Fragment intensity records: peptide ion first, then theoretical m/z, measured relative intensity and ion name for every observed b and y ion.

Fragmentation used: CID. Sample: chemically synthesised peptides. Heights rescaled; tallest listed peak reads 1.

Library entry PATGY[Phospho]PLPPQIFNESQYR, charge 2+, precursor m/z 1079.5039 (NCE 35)
1983.889;0.010 [b(17)]
1692.767;0.010 [b(15)]
1605.735;0.030 [b(14)]
1588.812;0.380 [y(13)]
1491.759;0.020 [y(12)]
1476.692;0.020 [b(13)]
1378.675;1.000 [y(11)]
1362.649;0.050 [b(12)]
1281.622;0.080 [y(10)]
1215.581;0.050 [b(11)]
1184.569;0.020 [y(9)]
1102.497;0.040 [b(10)]
1056.511;0.120 [y(8)]
1030.978;0.060 [y(17)++]
995.459;0.060 [y(16)++]
974.438;0.020 [b(9)]
944.935;0.070 [y(15)++]
943.427;0.140 [y(7)]
916.424;0.040 [y(14)++]
877.386;0.030 [b(8)]
796.358;0.080 [y(6)]
794.910;0.030 [y(13)++]
780.333;0.310 [b(7)]
689.841;0.080 [y(11)++]
682.315;0.040 [y(5)]
667.249;0.020 [b(6)]
570.196;0.130 [b(5)]
553.273;0.040 [y(4)]

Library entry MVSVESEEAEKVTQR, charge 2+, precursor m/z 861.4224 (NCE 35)
1547.726;0.059 [b(14)]
1491.729;0.141 [y(13)]
1419.667;0.035 [b(13)]
1404.697;0.047 [y(12)]
1318.620;0.282 [b(12)]
1305.628;0.424 [y(11)]
1219.551;0.047 [b(11)]
1176.585;0.694 [y(10)]
1091.456;0.129 [b(10)]
1089.553;0.235 [y(9)]
962.414;0.106 [b(9)]
960.511;0.400 [y(8)]
891.376;0.047 [b(8)]
831.468;0.553 [y(7)]
795.902;0.224 [y(14)++]
774.367;0.129 [b(14)++]
762.334;0.082 [b(7)]
760.431;0.341 [y(6)]
746.368;1.000 [y(13)++]
702.852;0.271 [y(12)++]
659.813;0.059 [b(12)++]
653.318;0.118 [y(11)++]
633.291;0.082 [b(6)]
631.389;0.565 [y(5)]
610.279;0.035 [b(11)++]
588.796;0.212 [y(10)++]
546.259;0.071 [b(5)]
545.280;0.035 [y(9)++]
503.294;0.318 [y(4)]
417.217;0.035 [b(4)]
416.238;0.024 [y(7)++]
404.225;0.329 [y(3)]
318.148;0.035 [b(3)]
303.178;0.047 [y(2)]

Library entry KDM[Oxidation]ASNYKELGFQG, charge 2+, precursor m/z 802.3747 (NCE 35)
1475.647;0.140 [y(13)]
1400.651;0.240 [b(12)]
1360.620;0.140 [y(12)]
1253.583;0.140 [b(11)]
1213.585;0.100 [y(11)]
1196.562;0.410 [b(10)]
1142.548;0.170 [y(10)]
1083.478;0.160 [b(9)]
1055.516;0.130 [y(9)]
954.435;0.260 [b(8)]
941.473;0.150 [y(8)]
826.340;0.200 [b(7)]
778.409;0.240 [y(7)]
764.859;1.000 [b(13)++]
738.327;0.270 [y(13)++]
700.829;0.400 [b(12)++]
663.277;0.140 [b(6)]
650.314;0.110 [y(6)]
607.296;0.020 [y(11)++]
598.784;0.110 [b(10)++]
571.777;0.050 [y(10)++]
549.234;0.080 [b(5)]
542.242;0.040 [b(9)++]
521.272;0.130 [y(5)]
477.721;0.020 [b(8)++]
471.240;0.010 [y(8)++]
462.202;0.050 [b(4)]
408.188;0.060 [y(4)]
391.165;0.020 [b(3)]
389.708;0.020 [y(7)++]
351.166;0.050 [y(3)]
244.129;0.040 [b(2)]

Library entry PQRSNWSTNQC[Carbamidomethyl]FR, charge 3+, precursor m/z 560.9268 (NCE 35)
957.454;0.020 [b(8)]
912.399;0.070 [y(7)]
856.406;0.030 [b(7)]
825.367;0.170 [y(6)]
792.360;0.080 [y(12)++]
769.374;0.060 [b(6)]
753.831;0.020 [b(12)++]
728.331;0.060 [y(11)++]
724.320;0.170 [y(5)]
680.297;0.020 [b(11)++]
610.277;0.100 [y(4)]
600.281;0.040 [b(10)++]
583.295;0.060 [b(5)]
549.743;1.000 [y(8)++]
536.252;0.070 [b(9)++]
482.218;0.140 [y(3)]
479.230;0.040 [b(8)++]
469.252;0.010 [b(4)]
456.703;0.030 [y(7)++]
428.707;0.070 [b(7)++]
413.187;0.050 [y(6)++]
385.191;0.090 [b(6)++]
382.220;0.030 [b(3)]
362.663;0.040 [y(5)++]
322.187;0.060 [y(2)]
305.642;0.010 [y(4)++]
292.151;0.010 [b(5)++]
226.119;0.020 [b(2)]
175.119;0.010 [y(1)]

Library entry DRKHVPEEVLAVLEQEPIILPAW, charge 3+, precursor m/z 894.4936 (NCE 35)
1308.720;0.010 [y(11)]
1239.192;0.170 [b(22)++]
1155.147;1.000 [b(20)++]
1141.625;0.010 [y(20)++]
1098.605;0.200 [b(19)++]
1042.063;0.060 [b(18)++]
936.994;0.030 [b(16)++]
872.473;0.020 [b(15)++]
809.492;0.020 [y(7)]
808.444;0.020 [b(14)++]
743.922;0.030 [b(13)++]
733.410;0.020 [b(6)]
687.380;0.050 [b(12)++]
637.846;0.010 [b(11)++]
602.328;0.010 [b(10)++]
486.271;0.030 [y(4)]
373.187;0.100 [y(3)]

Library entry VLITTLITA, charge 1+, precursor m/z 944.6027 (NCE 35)
855.555;1.000 [b(8)]
845.534;0.060 [y(8)]
754.507;0.950 [b(7)]
732.450;0.550 [y(7)]
641.423;0.570 [b(6)]
619.366;0.280 [y(6)]
528.339;0.170 [b(5)]
518.318;0.030 [y(5)]
427.292;0.090 [b(4)]
326.244;0.060 [b(3)]

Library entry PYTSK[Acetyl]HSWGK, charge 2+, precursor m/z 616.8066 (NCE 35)
1135.553;0.100 [y(9)]
1086.500;0.430 [b(9)]
1029.479;0.210 [b(8)]
972.490;1.000 [y(8)]
871.442;0.430 [y(7)]
843.400;0.200 [b(7)]
784.410;0.160 [y(6)]
756.367;0.300 [b(6)]
568.280;0.370 [y(9)++]
543.754;0.090 [b(9)++]
515.243;0.040 [b(8)++]
486.749;0.410 [y(8)++]
477.246;0.350 [y(4)]
449.203;0.040 [b(4)]
436.225;0.030 [y(7)++]
422.203;0.020 [b(7)++]
392.709;0.020 [y(6)++]
390.214;0.180 [y(3)]
378.687;0.010 [b(6)++]
362.171;0.140 [b(3)]
307.656;0.010 [y(5)++]
261.123;0.290 [b(2)]
204.134;0.110 [y(2)]

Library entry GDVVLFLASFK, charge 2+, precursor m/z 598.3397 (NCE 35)
1049.567;0.020 [b(10)]
1023.624;0.030 [y(9)]
924.555;0.310 [y(8)]
902.498;0.140 [b(9)]
825.487;0.640 [y(7)]
815.466;0.980 [b(8)]
744.429;0.410 [b(7)]
712.403;0.730 [y(6)]
631.345;0.180 [b(6)]
569.829;0.040 [y(10)++]
565.334;0.220 [y(5)]
512.315;0.100 [y(9)++]
484.277;0.500 [b(5)]
462.781;0.040 [y(8)++]
452.250;0.440 [y(4)]
381.213;1.000 [y(3)]
371.193;0.220 [b(4)]
294.181;0.100 [y(2)]
272.124;0.170 [b(3)]